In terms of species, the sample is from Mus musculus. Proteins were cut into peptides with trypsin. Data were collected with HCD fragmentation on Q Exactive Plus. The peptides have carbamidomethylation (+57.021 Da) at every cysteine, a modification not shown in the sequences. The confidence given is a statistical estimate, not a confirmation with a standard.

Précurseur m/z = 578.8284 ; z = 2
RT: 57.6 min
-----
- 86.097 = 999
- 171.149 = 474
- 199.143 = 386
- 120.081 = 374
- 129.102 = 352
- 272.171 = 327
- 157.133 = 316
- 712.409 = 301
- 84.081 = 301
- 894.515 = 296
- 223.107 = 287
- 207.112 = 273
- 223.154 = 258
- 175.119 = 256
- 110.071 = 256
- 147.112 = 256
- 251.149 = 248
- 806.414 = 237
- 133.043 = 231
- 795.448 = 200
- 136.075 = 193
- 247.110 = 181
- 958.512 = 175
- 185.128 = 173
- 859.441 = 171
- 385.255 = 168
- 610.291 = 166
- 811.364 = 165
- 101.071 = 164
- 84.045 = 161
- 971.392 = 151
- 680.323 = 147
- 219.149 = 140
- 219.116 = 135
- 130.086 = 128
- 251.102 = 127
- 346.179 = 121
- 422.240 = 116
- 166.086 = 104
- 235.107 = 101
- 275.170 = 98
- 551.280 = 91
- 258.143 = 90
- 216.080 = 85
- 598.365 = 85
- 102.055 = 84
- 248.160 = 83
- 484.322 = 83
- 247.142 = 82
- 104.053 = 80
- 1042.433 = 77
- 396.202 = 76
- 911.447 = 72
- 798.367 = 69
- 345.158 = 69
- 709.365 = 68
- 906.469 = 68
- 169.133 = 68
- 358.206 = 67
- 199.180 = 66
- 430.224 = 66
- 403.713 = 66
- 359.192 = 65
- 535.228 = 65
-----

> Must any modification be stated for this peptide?
Yes, it has oxidation on M4.

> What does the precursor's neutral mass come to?
Evaluating 2 × (m/z − 1.00728) gives 1155.642 Da.

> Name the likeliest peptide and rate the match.
#1 VVVM(+15.99)NNVLPR: 99%

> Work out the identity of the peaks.
86.097 [Imm-L/I]; 104.053 [Imm-M]; 171.149 [a2]; 175.119 [y1]; 199.143 [b2]; 272.171 [y2]; 346.179 [internal VVM(+15.99)]; 385.255 [y3]; 430.224 [y7++]; 484.322 [y4]; 598.365 [y5]; 712.409 [y6]; 795.448 [y7-CH4SO]; 859.441 [y7]; 894.515 [y8-CH4SO]; 958.512 [y8]
Likely interfering peptide: LACMEEFQK, 2+, precursor 578.26. Ions: 147.112 [y1]; 185.128 [b2]; 275.170 [y2]; 345.158 [b3]; 422.240 [y3]; 551.280 [y4]; 680.323 [y5]; 811.364 [y6]; 971.392 [y7]; 1042.433 [y8]